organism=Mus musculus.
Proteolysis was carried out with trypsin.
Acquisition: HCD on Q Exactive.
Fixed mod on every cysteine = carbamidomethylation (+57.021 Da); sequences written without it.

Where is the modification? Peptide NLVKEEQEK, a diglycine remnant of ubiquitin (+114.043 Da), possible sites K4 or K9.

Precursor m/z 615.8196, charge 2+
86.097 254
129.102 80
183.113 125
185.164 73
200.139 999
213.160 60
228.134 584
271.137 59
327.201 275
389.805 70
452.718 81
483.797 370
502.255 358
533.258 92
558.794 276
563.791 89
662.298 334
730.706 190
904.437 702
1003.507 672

Position of the modification: K4. Written out: NLVK[GG]EEQEK. The site that agrees with y(4) at 533.258 and y(5) at 662.298 is K4 and not K9.

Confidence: 99%
Fragment assignments: y(4) (533.258) | y(5) (662.298) | y(6) (904.437) | y(6)++ (452.718) | y(7) (1003.507) | y(7)++ (502.255) | y(8)++ (558.794) | b(2) (228.134) | b(3) (327.201) | y(1)-H2O (129.102) | a(2) (200.139) | internal LV-CO (185.164) | internal LV (213.160) | imm. L/I (86.097)